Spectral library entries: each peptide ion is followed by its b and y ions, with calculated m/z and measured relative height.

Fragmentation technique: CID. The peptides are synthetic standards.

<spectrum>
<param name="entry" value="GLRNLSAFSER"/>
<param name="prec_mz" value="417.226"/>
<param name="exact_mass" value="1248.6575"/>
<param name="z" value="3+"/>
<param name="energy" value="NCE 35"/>
<x>164.111 171.113 175.119 196.100 221.132 269.635 277.674 304.162 305.153 321.190 327.214 348.669 356.709 391.194 405.211 430.243 441.257 462.233 473.759 538.262 538.280 540.283 554.341 596.825 609.299 641.373 696.331 712.410 809.415 859.478</x>
<ab>2 38 105 21 9 778 68 150 186 229 36 296 363 898 390 185 36 13 55 999 999 112 263 24 418 176 186 232 1 10</ab>
<label>"b3²⁺" "b2" "y1" "y3²⁺" "b4²⁺" "y4²⁺" "b5²⁺" "y2" "y5²⁺" "b6²⁺" "b3" "y6²⁺" "b7²⁺" "y3" "y7²⁺" "b8²⁺" "b4" "y8²⁺" "b9²⁺" "y4" "b10²⁺" "y9²⁺" "b5" "y10²⁺" "y5" "b6" "y6" "b7" "y7" "b8"</label>
</spectrum>

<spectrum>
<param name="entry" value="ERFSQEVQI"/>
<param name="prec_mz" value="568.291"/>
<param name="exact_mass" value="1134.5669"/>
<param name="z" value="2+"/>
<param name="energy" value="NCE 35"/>
<x>260.160 286.151 359.229 389.180 433.219 438.714 488.271 502.743 520.251 616.330 648.310 703.362 777.353 850.430 876.421 1004.480 1006.532</x>
<ab>194 36 39 20 15 277 105 999 22 13 79 6 142 37 555 81 2</ab>
<label>"y2" "b2" "y3" "b6²⁺" "b3" "b7²⁺" "y4" "b8²⁺" "b4" "y5" "b5" "y6" "b6" "y7" "b7" "b8" "y8"</label>
</spectrum>

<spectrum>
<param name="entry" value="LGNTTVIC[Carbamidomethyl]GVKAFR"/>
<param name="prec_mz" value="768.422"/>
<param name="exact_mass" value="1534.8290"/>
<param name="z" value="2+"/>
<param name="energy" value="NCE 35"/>
<x>285.156 322.187 386.203 393.224 419.224 475.766 487.251 521.319 525.300 572.313 575.824 586.320 607.832 620.388 626.348 677.409 681.366 683.369 699.404 711.880 837.440 859.434 916.456 950.524 1015.524 1049.592 1143.619 1150.640 1214.656 1251.688 1361.725 1365.731 1422.752</x>
<ab>24 63 42 175 13 30 26 242 55 3 58 42 5 63 165 329 61 216 34 168 684 33 16 999 46 419 29 204 46 29 46 1 1</ab>
<label>"b3" "y2" "b4" "y3" "y7²⁺" "y8²⁺" "b5" "y4" "y9²⁺" "b11²⁺" "y10²⁺" "b6" "b12²⁺" "y5" "y11²⁺" "y6" "b13²⁺" "y12²⁺" "b7" "y13²⁺" "y7" "b8" "b9" "y8" "b10" "y9" "b11" "y10" "b12" "y11" "b13" "y12" "y13"</label>
</spectrum>

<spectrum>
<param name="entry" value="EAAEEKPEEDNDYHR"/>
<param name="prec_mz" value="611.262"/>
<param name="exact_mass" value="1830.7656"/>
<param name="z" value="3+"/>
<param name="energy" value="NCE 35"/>
<x>175.119 201.087 238.124 272.124 295.638 312.178 352.659 378.182 401.167 410.173 442.703 474.694 475.241 507.225 530.209 539.215 564.738 587.742 590.268 651.789 658.304 679.273 704.311 716.310 755.357 760.805 780.832 816.350 819.338 829.334 851.869 884.400 948.381 1013.442 1077.423 1128.469 1174.476 1357.539 1520.602</x>
<ab>22 145 114 17 23 140 396 1 43 239 3 108 303 4 25 118 4 292 180 705 12 20 126 999 5 2 451 835 110 115 39 13 33 12 9 15 26 2 1</ab>
<label>"y1" "b2" "y3²⁺" "b3" "y4²⁺" "y2" "y5²⁺" "b7²⁺" "b4" "y6²⁺" "b8²⁺" "y7²⁺" "y3" "b9²⁺" "b5" "y8²⁺" "b10²⁺" "y9²⁺" "y4" "y10²⁺" "b6" "b12²⁺" "y5" "y11²⁺" "b7" "b13²⁺" "y12²⁺" "y13²⁺" "y6" "b14²⁺" "y14²⁺" "b8" "y7" "b9" "y8" "b10" "y9" "b12" "b13"</label>
</spectrum>

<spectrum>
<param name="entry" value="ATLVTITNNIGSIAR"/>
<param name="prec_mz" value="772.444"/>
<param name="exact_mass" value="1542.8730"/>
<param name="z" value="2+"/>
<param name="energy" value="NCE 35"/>
<x>246.156 286.176 359.240 385.245 446.272 473.259 486.292 503.294 580.325 599.376 616.378 629.859 686.401 700.424 730.421 736.925 814.467 844.464 928.510 945.511 1041.594 1058.595 1098.615 1159.643 1185.647 1258.711 1298.731 1369.769 1371.795</x>
<ab>94 63 116 135 346 10 137 735 48 235 197 97 156 123 194 70 46 392 151 999 308 251 222 530 52 55 74 106 50</ab>
<label>"y2" "b3" "y3" "b4" "y4" "y9²⁺" "b5" "y5" "y11²⁺" "b6" "y6" "y12²⁺" "y13²⁺" "b7" "y7" "y14²⁺" "b8" "y8" "b9" "y9" "b10" "y10" "b11" "y11" "b12" "y12" "b13" "b14" "y13"</label>
</spectrum>

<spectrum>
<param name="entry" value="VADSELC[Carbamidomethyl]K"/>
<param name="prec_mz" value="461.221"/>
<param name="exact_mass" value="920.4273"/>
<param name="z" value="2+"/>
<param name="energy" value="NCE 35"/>
<x>147.113 171.113 275.139 286.140 307.143 318.655 373.172 376.168 411.687 420.228 502.214 549.270 615.298 636.302 751.329 775.329 822.366</x>
<ab>18 247 1 79 40 1 22 12 13 76 32 52 19 142 999 46 198</ab>
<label>"y1" "b2" "y4²⁺" "b3" "y2" "y5²⁺" "b4" "y6²⁺" "y7²⁺" "y3" "b5" "y4" "b6" "y5" "y6" "b7" "y7"</label>
</spectrum>

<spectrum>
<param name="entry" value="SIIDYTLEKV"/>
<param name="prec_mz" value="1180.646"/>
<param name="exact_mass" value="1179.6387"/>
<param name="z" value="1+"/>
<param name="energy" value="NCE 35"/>
<x>429.234 488.308 589.356 592.298 693.345 752.419 806.429 867.446 935.472 980.530 1063.567 1093.614</x>
<ab>174 295 316 179 325 999 221 497 664 334 627 19</ab>
<label>"b4" "y4" "y5" "b5" "b6" "y6" "b7" "y7" "b8" "y8" "b9" "y9"</label>
</spectrum>